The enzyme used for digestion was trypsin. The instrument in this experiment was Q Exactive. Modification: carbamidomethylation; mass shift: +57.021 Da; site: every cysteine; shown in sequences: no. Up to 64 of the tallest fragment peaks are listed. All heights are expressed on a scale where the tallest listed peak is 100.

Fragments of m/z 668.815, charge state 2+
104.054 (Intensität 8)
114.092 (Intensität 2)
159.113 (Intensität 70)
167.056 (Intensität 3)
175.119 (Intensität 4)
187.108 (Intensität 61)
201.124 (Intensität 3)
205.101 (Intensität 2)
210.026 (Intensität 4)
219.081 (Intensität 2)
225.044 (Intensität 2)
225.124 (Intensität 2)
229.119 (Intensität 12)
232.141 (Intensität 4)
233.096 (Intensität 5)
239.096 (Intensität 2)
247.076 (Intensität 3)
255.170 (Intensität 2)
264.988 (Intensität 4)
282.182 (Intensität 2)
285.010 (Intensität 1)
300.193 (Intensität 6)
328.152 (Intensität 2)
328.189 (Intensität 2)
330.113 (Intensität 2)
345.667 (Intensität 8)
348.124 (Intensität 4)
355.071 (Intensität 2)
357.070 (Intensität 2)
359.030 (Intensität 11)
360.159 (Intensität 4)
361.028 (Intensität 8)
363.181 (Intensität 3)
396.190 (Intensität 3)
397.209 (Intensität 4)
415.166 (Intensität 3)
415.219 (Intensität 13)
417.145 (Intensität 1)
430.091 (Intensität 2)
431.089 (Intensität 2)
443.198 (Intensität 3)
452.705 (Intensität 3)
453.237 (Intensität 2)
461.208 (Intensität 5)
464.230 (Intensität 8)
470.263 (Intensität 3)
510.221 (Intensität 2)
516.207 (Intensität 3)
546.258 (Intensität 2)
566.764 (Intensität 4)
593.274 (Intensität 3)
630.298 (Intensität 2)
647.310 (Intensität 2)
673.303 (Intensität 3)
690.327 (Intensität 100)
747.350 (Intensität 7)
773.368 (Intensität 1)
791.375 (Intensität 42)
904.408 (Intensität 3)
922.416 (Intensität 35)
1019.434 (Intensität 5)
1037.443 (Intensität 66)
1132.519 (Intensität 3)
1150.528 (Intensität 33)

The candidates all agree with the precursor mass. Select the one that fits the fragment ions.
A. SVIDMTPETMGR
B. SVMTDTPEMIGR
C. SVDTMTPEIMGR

The answer is A.

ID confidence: 0.99
Ions assigned: immonium M = 104.054 | a2 = 159.113 | y1 = 175.119 | b2 = 187.108 | int(ID-CO) = 201.124 | int(MT-CO) = 205.101 | int(DM-CO) = 219.081 | int(ID) = 229.119 | y2 = 232.141 | int(MT) = 233.096 | int(DM) = 247.076 | b3-H2O = 282.182 | b3 = 300.193 | int(TPE) = 328.152 | int(VID) = 328.189 | int(DMT-H2O) = 330.113 | y6++ = 345.667 | int(DMT) = 348.124 | int(IDM) = 360.159 | y3 = 363.181 | y7++ = 396.190 | b4-H2O = 397.209 | b4 = 415.219 | y8-H2O++ = 452.705 | int(IDMT) = 461.208 | y4 = 464.230 | y9-H2O++ = 510.221 | b5 = 546.258 | y10-H2O++ = 566.764 | y5 = 593.274 | b6 = 647.310 | y6-NH3 = 673.303 | y6 = 690.327 | y7-H2O = 773.368 | y7 = 791.375 | y8-H2O = 904.408 | y8 = 922.416 | y9-H2O = 1019.434 | y9 = 1037.443 | y10-H2O = 1132.519 | y10 = 1150.528